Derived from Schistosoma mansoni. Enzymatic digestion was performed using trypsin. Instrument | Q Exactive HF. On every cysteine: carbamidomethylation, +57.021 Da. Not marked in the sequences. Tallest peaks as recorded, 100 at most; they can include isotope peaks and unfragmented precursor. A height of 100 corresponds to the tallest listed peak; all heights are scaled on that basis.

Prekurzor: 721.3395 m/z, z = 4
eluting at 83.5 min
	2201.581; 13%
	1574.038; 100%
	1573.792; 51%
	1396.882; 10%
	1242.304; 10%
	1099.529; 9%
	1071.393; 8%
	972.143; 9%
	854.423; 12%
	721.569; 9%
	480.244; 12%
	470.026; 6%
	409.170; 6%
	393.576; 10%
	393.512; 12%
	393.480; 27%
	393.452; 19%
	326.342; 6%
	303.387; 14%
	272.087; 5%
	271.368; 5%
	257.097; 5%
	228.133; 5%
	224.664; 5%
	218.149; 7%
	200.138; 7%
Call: GILEYTEDEVVSSDFVGSTSSSIFDAK [low, 60%]
Neutral mass: 2881.329 Da
Peak labels: 200.138 [y2-H2O], 218.149 [y2], 480.244 [y4], 854.423 [y8], 1099.529 [y11]